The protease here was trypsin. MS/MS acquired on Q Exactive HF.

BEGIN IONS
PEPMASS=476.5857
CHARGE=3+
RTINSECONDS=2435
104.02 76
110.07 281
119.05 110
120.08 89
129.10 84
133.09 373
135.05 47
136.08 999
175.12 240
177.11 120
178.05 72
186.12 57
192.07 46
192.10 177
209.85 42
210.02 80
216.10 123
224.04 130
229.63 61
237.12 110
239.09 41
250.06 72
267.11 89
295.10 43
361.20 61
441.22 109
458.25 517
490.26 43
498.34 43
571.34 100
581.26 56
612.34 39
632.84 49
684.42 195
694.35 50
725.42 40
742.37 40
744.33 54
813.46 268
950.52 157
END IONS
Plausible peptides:
#1 YTNVHELIPWR, 0.99
Modified residues: none
Share of listed intensity explained: 63%
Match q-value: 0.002
Measured neutral mass: 1426.735 Da
Termini: one end was not made by the enzyme
Peaks accounted for: 175.12 (y1 +R); 361.20 (y2 +W); 458.25 (y3 +P); 229.63 (y3++); 571.34 (y4 +I); 684.42 (y5 +L); 813.46 (y6 +E); 950.52 (y7 +H); 632.84 (y10++ +TNV); 744.33 (b6); 441.22 (y3-NH3); 237.12 (a2); 216.10 (TN internal); 267.11 (HE internal); 110.07 (immonium H); 136.08 (immonium Y)